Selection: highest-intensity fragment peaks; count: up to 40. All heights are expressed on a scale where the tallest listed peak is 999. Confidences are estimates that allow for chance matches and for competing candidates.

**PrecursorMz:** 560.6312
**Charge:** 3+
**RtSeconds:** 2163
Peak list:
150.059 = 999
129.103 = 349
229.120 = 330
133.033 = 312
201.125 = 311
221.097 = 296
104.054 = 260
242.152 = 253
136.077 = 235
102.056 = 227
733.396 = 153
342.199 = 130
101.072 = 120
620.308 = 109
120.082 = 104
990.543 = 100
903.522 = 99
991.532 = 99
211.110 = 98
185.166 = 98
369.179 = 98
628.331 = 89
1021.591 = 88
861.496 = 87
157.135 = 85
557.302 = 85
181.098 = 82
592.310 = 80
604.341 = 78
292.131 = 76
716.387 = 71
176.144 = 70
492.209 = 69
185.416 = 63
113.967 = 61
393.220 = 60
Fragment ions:
  150.059 y1 +M
  221.097 y2 +A
  229.120 b2 +EV
  342.199 b3 +I
  557.302 b5 +QS
  628.331 b6 +A
  211.110 b2-H2O
  1021.591 b10-H2O
  102.056 a1
  201.125 a2
  242.152 IQ internal
  292.131 YQ internal
  492.209 AYQE internal
  101.072 Imm-Q
  104.054 Imm-M
  136.077 Imm-Y
Rank 1: EVIQSAVLKAYQEAM
Probability: 90%
Alternatives: n/a
Theoretical neutral mass: 1678.8600 Da; Intensity explained: 62%; Bonds covered: 6 of 14; Protein: Putative septation protein SpoVG (spoVG, A0A8S0X393); Residues whose order the peaks leave open: E1-V2, Q4-S5, V7-E13

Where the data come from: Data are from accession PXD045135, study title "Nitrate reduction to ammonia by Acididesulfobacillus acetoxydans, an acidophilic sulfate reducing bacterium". The sample was sourced from Acididesulfobacillus acetoxydans. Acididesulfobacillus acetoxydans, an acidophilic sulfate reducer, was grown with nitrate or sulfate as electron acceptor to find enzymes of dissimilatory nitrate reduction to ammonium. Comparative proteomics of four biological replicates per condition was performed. Experimental condition: strain: DSM 29876; material: cells; medium: anoxic basal medium with glycerol and yeast extract; time: mid-exponential phase; treatment: sulfate as electron acceptor (20 mM sulfate). Digestion: trypsin. The peptide ions were fragmented by HCD; the mass spectrometer was Orbitrap Exploris 480.